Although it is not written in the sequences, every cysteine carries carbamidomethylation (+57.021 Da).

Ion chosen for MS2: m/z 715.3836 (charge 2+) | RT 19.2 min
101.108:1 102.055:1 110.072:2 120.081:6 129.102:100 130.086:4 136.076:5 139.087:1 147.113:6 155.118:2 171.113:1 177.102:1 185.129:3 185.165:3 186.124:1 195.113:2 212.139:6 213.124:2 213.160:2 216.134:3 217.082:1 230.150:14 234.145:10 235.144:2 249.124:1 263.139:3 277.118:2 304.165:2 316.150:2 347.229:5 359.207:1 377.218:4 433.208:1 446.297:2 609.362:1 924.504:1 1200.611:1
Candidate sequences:
- TKFESEVYVLSK, 99%
Chemical formula: C66H104N14O21 | Theoretical neutral mass: 1428.7500 Da | Intensity explained: 86% | Bonds covered: 8 of 11 | Neutral mass: 1428.753 Da
Fragment ions: 101.108 [immonium K] | 102.055 [immonium E] | 120.081 [immonium F] | 129.102 [y1-H2O] | 130.086 [y1-NH3] | 136.076 [immonium Y] | 147.113 [y1] | 212.139 [b2-H2O] | 213.124 [b2-NH3] | 216.134 [y2-H2O] | 230.150 [b2] | 234.145 [y2] | 316.150 [internal SEV] | 347.229 [y3] | 359.207 [b3-H2O] | 377.218 [b3] | 446.297 [y4] | 609.362 [y5] | 924.504 [y8] | 1200.611 [y10]

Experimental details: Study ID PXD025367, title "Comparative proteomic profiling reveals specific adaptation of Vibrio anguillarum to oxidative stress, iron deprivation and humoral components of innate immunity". Sample origin: Vibrio anguillarum. The peptides come from proteins digested with trypsin. For these measurements the instrument was Q Exactive and fragmentation was done by HCD.